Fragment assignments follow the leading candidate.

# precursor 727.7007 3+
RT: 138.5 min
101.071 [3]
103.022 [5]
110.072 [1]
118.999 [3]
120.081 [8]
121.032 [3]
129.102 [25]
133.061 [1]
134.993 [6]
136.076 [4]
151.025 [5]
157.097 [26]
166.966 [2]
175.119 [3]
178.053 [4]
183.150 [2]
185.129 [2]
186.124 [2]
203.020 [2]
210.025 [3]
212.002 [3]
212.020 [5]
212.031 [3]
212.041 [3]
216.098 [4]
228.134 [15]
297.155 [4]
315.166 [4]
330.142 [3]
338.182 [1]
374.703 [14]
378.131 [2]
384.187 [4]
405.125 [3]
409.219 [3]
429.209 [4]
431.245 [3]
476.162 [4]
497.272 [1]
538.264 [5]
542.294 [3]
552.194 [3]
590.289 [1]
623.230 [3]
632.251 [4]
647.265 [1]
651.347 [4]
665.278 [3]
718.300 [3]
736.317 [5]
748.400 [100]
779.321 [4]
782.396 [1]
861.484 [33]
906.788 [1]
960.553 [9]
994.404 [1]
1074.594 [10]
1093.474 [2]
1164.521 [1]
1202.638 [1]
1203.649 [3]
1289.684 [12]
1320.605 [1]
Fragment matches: 175.119 [y1 +R] | 338.182 [y2 +Y] | 409.219 [y3 +A] | 538.264 [y4 +E] | 651.347 [y5 +L] | 748.400 [y6 +P] | 374.703 [y6 2+] | 861.484 [y7 +I] | 431.245 [y7 2+] | 960.553 [y8 +V] | 1074.594 [y9 +N] | 1289.684 [y11 +SQ] | 157.097 [b1 +[+43.0058]-L] | 228.134 [b2 +A] | 315.166 [b3 +S] | 632.251 [b6 +SDD] | 779.321 [b7 +F] | 1320.605 [b12] | 297.155 [b3-H2O] | 384.187 [b4-H2O] | 129.102 [a1] | 216.098 [internal-SQ] | 330.142 [internal-SQN] | 378.131 [internal-DDF] | 405.125 [internal-SSDD] | 429.209 [internal-SQNV] | 101.071 [imm Q] | 120.081 [imm F] | 136.076 [imm Y]
Putative peptide: [+43.0058]-LASSDDFISQNVIPLEAYR - 99%
PTMs: carbamylation on the N-terminus | Formula: C96H149N25O33 | Protein: Zinc finger protein 644 (ZNF644, Q9H582) | Residues: 1111-1129 | Taxon: Homo sapiens | Order not fixed by the main ion series: S4-D6, S9-Q10

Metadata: Taxon: Homo sapiens. The sample: strain: U2OS; material: cells; method: Q Exactive HF. The digestion used trypsin. Precursors were fragmented using HCD.